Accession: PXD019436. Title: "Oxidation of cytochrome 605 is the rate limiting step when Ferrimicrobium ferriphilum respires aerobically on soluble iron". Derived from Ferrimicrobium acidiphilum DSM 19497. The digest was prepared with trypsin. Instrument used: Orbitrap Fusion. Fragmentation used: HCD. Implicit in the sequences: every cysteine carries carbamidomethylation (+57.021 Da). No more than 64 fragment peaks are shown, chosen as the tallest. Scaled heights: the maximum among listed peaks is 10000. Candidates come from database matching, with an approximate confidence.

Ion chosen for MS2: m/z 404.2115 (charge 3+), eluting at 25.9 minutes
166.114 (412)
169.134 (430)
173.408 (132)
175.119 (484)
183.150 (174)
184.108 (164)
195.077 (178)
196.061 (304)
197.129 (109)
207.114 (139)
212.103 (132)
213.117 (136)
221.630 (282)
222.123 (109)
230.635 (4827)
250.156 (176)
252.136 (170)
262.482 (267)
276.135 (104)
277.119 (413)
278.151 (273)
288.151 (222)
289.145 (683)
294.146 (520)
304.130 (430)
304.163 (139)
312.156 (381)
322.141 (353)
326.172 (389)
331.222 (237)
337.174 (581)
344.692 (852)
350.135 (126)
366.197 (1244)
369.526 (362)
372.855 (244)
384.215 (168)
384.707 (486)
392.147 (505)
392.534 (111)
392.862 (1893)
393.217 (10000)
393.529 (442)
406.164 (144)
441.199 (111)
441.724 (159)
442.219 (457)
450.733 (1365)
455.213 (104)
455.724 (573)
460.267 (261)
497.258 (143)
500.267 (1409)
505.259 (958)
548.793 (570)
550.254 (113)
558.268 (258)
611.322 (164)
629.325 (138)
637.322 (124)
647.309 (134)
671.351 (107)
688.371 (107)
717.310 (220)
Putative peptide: NPVDPLDERR
Conf.: almost certain
Molecular formula: C50H83N17O18
Explained intensity: 71%
Bond coverage: 9 of 9
Precursor neutral mass: 1209.613 Da
Stretches of unproven order: none
Assignments:
175.119	y1
331.222	y2
166.114	y2^2+
460.267	y3
230.635	y3^2+
288.151	y4^2+
688.371	y5
344.692	y5^2+
393.217	y6^2+
450.733	y7^2+
500.267	y8^2+
548.793	y9^2+
366.197	y9^3+
212.103	b2
221.630	y3-18^2+
222.123	y3-17^2+
558.268	y4-17
671.351	y5-17
384.215	y6-18^2+
384.707	y6-17^2+
441.724	y7-18^2+
442.219	y7-17^2+
195.077	b2-17
294.146	b3-17
184.108	a2
169.134	int(PV-28)
197.129	int(PV)
312.156	int(PVD)
326.172	int(DPL)
441.199	int(DPLD)
455.213	int(PLDE)
637.322	int(PVDPLD)